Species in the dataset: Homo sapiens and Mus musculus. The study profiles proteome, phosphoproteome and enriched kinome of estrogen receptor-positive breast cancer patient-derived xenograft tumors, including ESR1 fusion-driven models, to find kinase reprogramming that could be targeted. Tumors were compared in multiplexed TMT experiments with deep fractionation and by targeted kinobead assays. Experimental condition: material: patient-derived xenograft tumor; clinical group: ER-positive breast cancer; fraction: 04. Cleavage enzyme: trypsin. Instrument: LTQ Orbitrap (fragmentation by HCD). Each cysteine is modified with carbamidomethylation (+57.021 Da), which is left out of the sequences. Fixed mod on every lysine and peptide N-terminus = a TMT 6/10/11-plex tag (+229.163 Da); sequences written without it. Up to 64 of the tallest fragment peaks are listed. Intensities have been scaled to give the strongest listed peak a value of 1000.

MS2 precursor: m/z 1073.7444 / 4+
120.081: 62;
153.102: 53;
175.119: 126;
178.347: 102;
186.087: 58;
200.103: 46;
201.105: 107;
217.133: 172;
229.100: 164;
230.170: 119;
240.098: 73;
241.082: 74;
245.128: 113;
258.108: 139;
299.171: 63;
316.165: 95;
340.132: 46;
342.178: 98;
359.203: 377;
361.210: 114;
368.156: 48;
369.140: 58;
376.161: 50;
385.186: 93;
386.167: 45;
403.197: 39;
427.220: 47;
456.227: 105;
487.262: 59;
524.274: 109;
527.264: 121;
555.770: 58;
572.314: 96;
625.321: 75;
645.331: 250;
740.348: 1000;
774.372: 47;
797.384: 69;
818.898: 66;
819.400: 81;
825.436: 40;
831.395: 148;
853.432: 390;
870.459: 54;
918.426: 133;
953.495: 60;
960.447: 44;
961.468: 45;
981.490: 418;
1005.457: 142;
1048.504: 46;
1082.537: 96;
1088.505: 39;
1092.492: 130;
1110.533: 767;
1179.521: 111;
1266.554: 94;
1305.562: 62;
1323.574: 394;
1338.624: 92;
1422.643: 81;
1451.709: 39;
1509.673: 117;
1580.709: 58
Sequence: MYTDIQEPMLNAAQEQFGGNPFASVGSSSSSGEGTQPSR, almost certain, 99%
Mods: only the fixed ones
Monoisotopic mass: 4290.9637 Da
Intensity explained: 87%
Species: Homo sapiens
Order not shown by the fragments: P8-M9, N11-F22, G34-T35, P37-S38
Identified fragments: y1 +R 175.12, y3 +PS 359.20, y4 +Q 487.26, y6 +GT 645.33, y7 +E 774.37, y8 +G 831.40, y9 +S 918.43, y10 +S 1005.46, y11 +S 1092.49, y12 +S 1179.52, y13 +S 1266.55, y14 +G 1323.57, y15 +V 1422.64, y16 +S 1509.67, y17 +A 1580.71, b1 +M 361.21, b2 +Y 524.27, b3 +T 625.32, b4 +D 740.35, b5 +I 853.43, b6 +Q 981.49, b7 +E 1110.53, b9 +PM 1338.62, b10 +L 1451.71, y3-NH3 342.18, y14-H2O 1305.56, a5 825.44, a6 953.50, a7 1082.54, internal NA 186.09, internal AQ 200.10, internal PM-CO 201.11, internal PF-CO 217.13, internal PM 229.10, internal QE-H2O 240.10, internal PF 245.13, internal QE 258.11, internal LNA 299.17, internal PFA 316.17, internal QEQ-H2O 368.16, internal FGGN 376.16, internal QEQ 386.17, internal PFAS 403.20, internal PMLN 456.23, internal PMLNA 527.26, imm. F 120.08, whole tag 230.17